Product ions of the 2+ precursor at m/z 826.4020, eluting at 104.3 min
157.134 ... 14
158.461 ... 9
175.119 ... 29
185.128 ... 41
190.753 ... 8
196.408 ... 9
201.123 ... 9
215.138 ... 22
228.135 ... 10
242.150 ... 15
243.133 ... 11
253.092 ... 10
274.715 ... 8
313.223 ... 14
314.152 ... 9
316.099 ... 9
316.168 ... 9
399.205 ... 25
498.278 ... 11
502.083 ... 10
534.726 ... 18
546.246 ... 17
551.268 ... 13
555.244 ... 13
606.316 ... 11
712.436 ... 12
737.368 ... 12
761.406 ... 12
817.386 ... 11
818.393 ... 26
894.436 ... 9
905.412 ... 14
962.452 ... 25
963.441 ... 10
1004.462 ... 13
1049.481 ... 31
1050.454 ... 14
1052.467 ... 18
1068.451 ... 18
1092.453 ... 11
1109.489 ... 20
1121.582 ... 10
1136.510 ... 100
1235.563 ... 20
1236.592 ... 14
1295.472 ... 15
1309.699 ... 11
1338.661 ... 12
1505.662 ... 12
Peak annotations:
a(2)	157.134
y(1)	175.119
b(2)	185.128
internal-TV	201.123
b(3)	316.168
b(4)-H2O	399.205
b(5)-H2O	498.278
y(4)	606.316
prec-H2O(2+)	817.386
y(6)	818.393
y(7)	905.412
y(8)	962.452
y(9)	1049.481
y(10)	1136.510
y(11)	1235.563
Interpretation: AIMTVSSGSPDFFHR
Estimated probability: 0.99
Mods: none
Elemental formula: C73H110N20O22S
Calculated monoisotopic mass: 1650.7824 Da
Error: +4.2 ppm
Backbone bonds with an ion: 10 of 14
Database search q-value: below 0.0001
From protein: CRISPR associated protein Cas6 C-terminal domain-containing protein (aq_173, O66560)
Order not shown by the fragments: A1-I2, P10-D11, F12-H14

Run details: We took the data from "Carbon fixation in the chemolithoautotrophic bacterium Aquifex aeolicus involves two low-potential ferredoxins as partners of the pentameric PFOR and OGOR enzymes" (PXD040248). Species of origin: Aquifex aeolicus. Sample details: strain: VF5; material: cells; medium: SME mineral medium with thiosulfate under H2/CO2; time: late exponential phase; extract: total protein extract (5% SDS), S-Trap digestion. Digestion enzyme: trypsin. Run on Q Exactive, fragmented with HCD.